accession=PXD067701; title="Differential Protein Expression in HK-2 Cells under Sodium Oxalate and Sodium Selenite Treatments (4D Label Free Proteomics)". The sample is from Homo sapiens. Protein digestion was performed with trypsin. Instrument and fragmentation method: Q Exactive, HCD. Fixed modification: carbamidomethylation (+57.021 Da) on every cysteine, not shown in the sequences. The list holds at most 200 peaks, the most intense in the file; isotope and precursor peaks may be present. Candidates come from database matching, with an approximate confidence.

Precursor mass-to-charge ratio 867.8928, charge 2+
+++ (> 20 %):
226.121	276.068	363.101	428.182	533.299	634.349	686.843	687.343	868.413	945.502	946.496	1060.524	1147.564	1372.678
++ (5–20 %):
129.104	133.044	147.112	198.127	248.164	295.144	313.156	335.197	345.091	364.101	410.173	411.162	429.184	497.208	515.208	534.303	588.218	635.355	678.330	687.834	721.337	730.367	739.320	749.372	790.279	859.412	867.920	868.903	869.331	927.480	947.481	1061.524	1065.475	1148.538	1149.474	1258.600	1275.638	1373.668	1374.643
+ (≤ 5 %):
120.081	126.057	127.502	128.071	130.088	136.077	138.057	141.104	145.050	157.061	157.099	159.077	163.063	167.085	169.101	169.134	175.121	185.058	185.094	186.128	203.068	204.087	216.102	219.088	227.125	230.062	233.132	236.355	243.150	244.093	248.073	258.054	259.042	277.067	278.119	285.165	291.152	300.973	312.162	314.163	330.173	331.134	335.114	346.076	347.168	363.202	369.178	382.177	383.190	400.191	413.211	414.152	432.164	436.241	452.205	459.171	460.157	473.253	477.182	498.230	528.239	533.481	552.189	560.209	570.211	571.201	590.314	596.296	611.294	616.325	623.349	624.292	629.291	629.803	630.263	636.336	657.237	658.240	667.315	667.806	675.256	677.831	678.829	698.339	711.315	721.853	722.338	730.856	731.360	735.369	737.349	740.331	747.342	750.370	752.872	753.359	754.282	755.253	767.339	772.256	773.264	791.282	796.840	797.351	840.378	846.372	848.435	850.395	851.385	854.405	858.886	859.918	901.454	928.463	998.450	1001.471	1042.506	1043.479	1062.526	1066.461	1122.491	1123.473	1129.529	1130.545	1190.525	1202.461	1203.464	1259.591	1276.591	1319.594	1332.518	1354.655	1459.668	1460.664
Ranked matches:
* CDSPQSDPVDTPTSTK (prob. 0.99)
Mods: only the fixed ones; Precursor mass error: +17.1 ppm; Taxon: Homo sapiens; Neutral mass: 1733.771 Da; Specificity: one end was not made by the enzyme
Peak annotations:
  129.104 y1-H2O
  130.088 y1-NH3
  133.044 a1
  147.112 y1
  157.099 internal SP-CO
  167.085 internal SP-H2O
  185.058 internal DS-H2O
  185.094 internal SP
  198.127 internal PQ-CO
  203.068 internal DS
  216.102 internal QS
  226.121 internal PQ
  227.125 internal PQ+i
  248.073 a2
  248.164 y2
  258.054 b2-H2O
  276.068 b2
  295.144 internal SPQ-H2O
  313.156 internal SPQ
  335.197 y3
  345.091 b3-H2O
  363.101 b3
  364.101 b3+i
  413.211 internal PVDT
  428.182 internal DSPQ
  429.184 internal DSPQ+i
  436.241 y4
  460.157 b4
  473.253 y9^2
  533.299 y5
  534.303 y5+i
  570.211 b5-H2O
  588.218 b5
  629.803 y12-NH3^2
  634.349 y6
  635.355 y6+i
  657.237 b6-H2O
  658.240 b6-H2O+i
  675.256 b6
  677.831 y13-H2O^2
  678.330 y13-NH3^2
  678.829 y13-NH3^2+i
  686.843 y13^2
  687.343 y13^2+i
  721.853 y14-NH3^2
  730.367 y14^2
  749.372 y7
  750.370 y7+i
  772.256 b7-H2O
  773.264 b7-H2O+i
  790.279 b7
  791.282 b7+i
  848.435 y8
  858.886 parent-H2O^2
  927.480 y9-H2O
  928.463 y9-NH3
  945.502 y9
  1042.506 y10-H2O
  1060.524 y10
  1061.524 y10+i
  1062.526 y10+2i
  1147.564 y11
  1202.461 b11
  1203.464 b11+i
  1258.600 y12-NH3
  1275.638 y12
  1354.655 y13-H2O
  1372.678 y13